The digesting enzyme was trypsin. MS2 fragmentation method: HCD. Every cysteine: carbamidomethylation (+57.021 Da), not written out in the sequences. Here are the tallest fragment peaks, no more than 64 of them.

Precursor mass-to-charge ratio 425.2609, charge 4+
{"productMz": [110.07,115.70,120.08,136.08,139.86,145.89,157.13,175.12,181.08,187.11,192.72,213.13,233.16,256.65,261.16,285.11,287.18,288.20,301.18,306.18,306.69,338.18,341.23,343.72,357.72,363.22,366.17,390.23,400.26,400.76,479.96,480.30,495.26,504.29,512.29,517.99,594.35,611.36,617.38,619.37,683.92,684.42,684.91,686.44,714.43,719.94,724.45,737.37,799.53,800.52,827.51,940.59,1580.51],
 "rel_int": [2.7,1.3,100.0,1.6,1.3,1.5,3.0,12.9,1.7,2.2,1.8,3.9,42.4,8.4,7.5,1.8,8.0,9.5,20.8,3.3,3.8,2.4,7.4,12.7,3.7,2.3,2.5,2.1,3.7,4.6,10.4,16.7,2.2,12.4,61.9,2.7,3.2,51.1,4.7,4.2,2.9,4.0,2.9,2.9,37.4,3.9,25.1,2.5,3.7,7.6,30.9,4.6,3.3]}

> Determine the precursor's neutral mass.
M = (m/z − 1.00728) × 4 = 1697.014 Da.

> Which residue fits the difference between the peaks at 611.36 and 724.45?
Gap 113.09: leucine or isoleucine (L/I), residue mass 113.08.

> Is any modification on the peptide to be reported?
No, none to report.

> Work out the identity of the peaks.
  175.12 y1
  288.20 y2
  213.13 y3^2+
  512.29 y4
  256.65 y4^2+
  611.36 y5
  306.18 y5^2+
  724.45 y6
  683.92 y11^2+
  479.96 y12^3+
  261.16 b2
  233.16 a2
  187.11 internal-VS
  338.18 internal-SHL
  341.23 internal-AIR
  504.29 internal-AIRY
  110.07 immonium H
  120.08 immonium F
  136.08 immonium Y
  480.30 y12^3+ isotope
  684.42 y11^2+ isotope

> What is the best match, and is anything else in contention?
FLAIRYPLLVSHLR
How sure: 0.99